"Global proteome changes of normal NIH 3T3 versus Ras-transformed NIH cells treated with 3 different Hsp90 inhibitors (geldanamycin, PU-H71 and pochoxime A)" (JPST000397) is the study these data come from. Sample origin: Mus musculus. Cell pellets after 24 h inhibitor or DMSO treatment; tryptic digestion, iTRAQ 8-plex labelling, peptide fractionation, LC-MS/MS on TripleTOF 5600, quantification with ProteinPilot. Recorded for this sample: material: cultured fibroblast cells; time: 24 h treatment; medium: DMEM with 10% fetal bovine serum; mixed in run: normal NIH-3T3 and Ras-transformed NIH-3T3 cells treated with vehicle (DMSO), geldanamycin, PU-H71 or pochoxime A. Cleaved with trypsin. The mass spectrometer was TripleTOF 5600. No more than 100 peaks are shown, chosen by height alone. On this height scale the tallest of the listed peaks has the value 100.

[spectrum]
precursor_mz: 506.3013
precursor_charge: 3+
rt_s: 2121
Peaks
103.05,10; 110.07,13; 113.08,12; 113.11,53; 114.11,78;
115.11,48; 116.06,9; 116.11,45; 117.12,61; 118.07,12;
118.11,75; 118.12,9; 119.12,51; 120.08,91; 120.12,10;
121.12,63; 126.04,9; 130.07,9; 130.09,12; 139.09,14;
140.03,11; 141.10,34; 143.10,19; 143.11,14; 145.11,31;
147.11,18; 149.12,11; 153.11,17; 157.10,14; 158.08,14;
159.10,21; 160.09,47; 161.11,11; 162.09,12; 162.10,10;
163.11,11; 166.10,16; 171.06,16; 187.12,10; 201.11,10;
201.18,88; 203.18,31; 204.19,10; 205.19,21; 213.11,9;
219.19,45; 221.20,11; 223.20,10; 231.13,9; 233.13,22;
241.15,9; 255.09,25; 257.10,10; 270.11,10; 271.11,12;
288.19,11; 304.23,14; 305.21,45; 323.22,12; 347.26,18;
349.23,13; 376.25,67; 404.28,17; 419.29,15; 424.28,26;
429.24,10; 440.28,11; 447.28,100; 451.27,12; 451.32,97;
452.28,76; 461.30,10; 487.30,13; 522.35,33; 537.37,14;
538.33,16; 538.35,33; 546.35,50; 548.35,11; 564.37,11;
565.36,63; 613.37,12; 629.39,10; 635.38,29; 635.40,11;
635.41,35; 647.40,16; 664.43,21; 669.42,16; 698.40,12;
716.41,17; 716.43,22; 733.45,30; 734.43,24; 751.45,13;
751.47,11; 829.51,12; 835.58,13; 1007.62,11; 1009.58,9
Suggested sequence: (itraq8)-FLVSMPSK(itraq8) (very high, 99%)
Modifications: an iTRAQ 8-plex tag on the N-terminus and an iTRAQ 8-plex tag on K8
Share of listed intensity explained: 37%
Species: Mus musculus
Observed mass: 1515.882 Da
Fragment annotation: y1 = 451.32, reporter = 114.11, b1 = 452.28, reporter = 118.11, reporter = 121.12, b2 = 565.36, reporter = 117.12, reporter = 113.11, reporter = 119.12, reporter = 115.11, reporter = 116.11, whole tag = 305.21, y2 = 538.35, b4-H2O = 733.45, a1 = 424.28, b3 = 664.43, a2 = 537.37, b4 = 751.45, y3 = 635.40, reporter = 120.12